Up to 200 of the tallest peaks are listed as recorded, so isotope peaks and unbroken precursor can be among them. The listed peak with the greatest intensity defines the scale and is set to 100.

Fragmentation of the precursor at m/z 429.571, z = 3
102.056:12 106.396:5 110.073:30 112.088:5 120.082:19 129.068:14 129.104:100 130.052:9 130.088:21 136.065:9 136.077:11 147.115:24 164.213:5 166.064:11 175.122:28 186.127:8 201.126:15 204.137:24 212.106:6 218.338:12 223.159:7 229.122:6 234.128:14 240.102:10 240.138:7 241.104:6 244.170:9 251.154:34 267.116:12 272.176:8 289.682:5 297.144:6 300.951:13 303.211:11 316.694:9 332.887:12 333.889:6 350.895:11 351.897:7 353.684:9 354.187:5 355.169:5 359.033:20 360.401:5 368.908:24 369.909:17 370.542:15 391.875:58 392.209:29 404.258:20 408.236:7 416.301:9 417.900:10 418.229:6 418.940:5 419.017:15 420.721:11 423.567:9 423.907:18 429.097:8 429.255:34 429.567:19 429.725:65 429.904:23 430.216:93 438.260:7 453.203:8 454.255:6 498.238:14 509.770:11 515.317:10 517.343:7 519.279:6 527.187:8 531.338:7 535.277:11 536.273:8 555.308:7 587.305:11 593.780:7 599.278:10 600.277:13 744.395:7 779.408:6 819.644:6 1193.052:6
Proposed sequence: LHEKDM(+15.99)ITVGK
How sure: confident, 99%
Lower-ranked matches: nothing close
Modifications: oxidation on M6 | Molecular formula: C55H95N15O18S | Share of listed intensity explained: 38% | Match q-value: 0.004 | From protein: Glutamyl-tRNA(Gln) amidotransferase subunit A (gatA, A0A1D2L951) | Observed mass: 1285.691 Da | Order taken from the database: D5-M6
Fragment ions: 129.104 -> y1-H2O, 391.875 -> y10^3+, 251.154 -> b2, 110.073 -> immonium H, 392.209 -> y10^3+ iso1, 147.115 -> y1, 204.137 -> y2, 429.904 -> precursor^3+ iso1, 130.088 -> y1-NH3, 404.258 -> y4, 429.567 -> precursor^3+, 102.056 -> immonium E, 303.211 -> y3, 587.305 -> y10^2+, 509.770 -> y9-H2O^2+, 423.567 -> precursor-H2O^3+, 186.127 -> y2-H2O, 408.236 -> precursor-CH4SO^3+, 555.308 -> y10-CH4SO^2+, 223.159 -> a2, 517.343 -> y5, 779.408 -> y7, 454.255 -> y8^2+

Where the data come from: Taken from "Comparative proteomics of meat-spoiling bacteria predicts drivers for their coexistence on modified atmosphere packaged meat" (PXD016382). Conditions of this sample: material: bacterial cells; medium: meat simulation medium; time: exponential growth phase. Peptides were generated by digestion with trypsin. How were the spectra acquired? On Q Exactive HF-X, using HCD.